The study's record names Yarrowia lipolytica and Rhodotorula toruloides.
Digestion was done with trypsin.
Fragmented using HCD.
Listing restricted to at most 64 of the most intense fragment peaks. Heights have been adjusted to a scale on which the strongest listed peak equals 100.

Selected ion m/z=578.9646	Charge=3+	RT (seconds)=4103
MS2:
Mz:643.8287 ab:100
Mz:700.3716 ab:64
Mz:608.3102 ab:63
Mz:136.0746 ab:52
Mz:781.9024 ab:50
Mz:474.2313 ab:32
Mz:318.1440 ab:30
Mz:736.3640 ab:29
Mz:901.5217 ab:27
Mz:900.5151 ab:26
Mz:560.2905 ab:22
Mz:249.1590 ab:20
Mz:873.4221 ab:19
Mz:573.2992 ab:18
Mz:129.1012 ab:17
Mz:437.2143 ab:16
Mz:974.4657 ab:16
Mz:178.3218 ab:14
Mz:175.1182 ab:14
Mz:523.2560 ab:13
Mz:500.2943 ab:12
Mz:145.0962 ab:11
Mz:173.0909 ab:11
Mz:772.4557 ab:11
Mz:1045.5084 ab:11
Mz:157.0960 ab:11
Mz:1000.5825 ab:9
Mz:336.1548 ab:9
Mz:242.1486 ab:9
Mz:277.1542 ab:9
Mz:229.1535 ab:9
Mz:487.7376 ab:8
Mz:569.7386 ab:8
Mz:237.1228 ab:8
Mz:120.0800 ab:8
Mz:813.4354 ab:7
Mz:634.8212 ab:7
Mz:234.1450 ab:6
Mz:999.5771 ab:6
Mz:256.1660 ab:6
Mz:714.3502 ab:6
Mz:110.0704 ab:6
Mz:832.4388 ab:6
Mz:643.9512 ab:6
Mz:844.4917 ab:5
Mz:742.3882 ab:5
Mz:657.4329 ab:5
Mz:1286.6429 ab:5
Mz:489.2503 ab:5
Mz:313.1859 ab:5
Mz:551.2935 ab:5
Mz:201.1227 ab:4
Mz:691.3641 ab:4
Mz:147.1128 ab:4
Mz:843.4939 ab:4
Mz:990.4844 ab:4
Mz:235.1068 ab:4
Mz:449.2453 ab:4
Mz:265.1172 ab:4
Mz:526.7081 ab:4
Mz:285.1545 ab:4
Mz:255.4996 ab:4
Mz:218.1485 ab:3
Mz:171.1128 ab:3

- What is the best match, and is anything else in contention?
  ATYLAGLATHYVPSDR 99%

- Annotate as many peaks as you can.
  y1 +R = 175.1182 | y4 +PSD = 474.2313 | y5 +V = 573.2992 | y6 +Y = 736.3640 | y7 +H = 873.4221 | y7²⁺ = 437.2143 | y8 +T = 974.4657 | y8²⁺ = 487.7376 | y9 +A = 1045.5084 | y9²⁺ = 523.2560 | y11²⁺ +GL = 608.3102 | y12 +A = 1286.6429 | y12²⁺ = 643.8287 | y13²⁺ +L = 700.3716 | y14²⁺ +Y = 781.9024 | b2 +AT = 173.0909 | b3 +Y = 336.1548 | y12-H2O²⁺ = 634.8212 | y13-H2O²⁺ = 691.3641 | b3-H2O = 318.1440 | a2 = 145.0962 | int(GL) = 171.1128 | int(TY-CO) = 237.1228 | int(LAG) = 242.1486 | int(YL-CO) = 249.1590 | int(TY) = 265.1172 | int(YL) = 277.1542 | int(AGLA) = 313.1859 | immonium H = 110.0704 | immonium Y = 136.0746

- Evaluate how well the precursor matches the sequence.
  Compared with the calculated m/z (578.9652), the error amounts to -1.0 ppm.

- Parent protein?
  3-hydroxyisobutyryl-CoA hydrolase (FGENESH: predicted gene_7.106, A0A0K3CH59, Rhodotorula toruloides), residues 223 to 238 (other genes whose proteins hold it: 1).